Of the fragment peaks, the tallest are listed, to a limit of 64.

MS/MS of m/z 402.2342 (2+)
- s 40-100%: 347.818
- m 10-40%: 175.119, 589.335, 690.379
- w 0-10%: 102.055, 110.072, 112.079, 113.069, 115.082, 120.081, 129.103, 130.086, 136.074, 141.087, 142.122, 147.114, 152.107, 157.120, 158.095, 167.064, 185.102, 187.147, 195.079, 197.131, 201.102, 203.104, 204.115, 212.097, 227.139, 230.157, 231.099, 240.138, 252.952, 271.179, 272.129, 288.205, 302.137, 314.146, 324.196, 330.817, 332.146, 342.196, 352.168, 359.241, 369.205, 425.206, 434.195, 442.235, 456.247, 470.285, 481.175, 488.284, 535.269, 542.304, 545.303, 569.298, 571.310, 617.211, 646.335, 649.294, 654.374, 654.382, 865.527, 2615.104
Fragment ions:
| m/z | ion |
|---|---|
| 175.119 | y1 +R |
| 288.205 | y2 +L |
| 359.241 | y3 +A |
| 488.284 | y4 +E |
| 589.335 | y5 +T |
| 690.379 | y6 +T |
| 158.095 | y1-NH3 |
| 271.179 | y2-NH3 |
| 197.131 | b2-H2O |
| 187.147 | a2 |
| 302.137 | internal-TEA |
| 332.146 | internal-TTE |
| 102.055 | imm. E |
Peptide: ITTEALR
Reliability: 99%
Mods: none | Chemical formula: C34H62N10O12 | Error: -1.3 ppm | Organism: Corynebacterium glutamicum

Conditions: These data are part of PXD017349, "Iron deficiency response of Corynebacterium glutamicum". The biological source of the sample is Corynebacterium glutamicum ATCC 13032. Experimental condition: strain: ATCC 13032; genotype: wild type; material: cells; medium: glucose minimal medium; time: late exponential phase; treatment: regular iron; dose: 36 µM iron. Enzyme used for proteolysis: trypsin. MS instrument: TripleTOF 6600.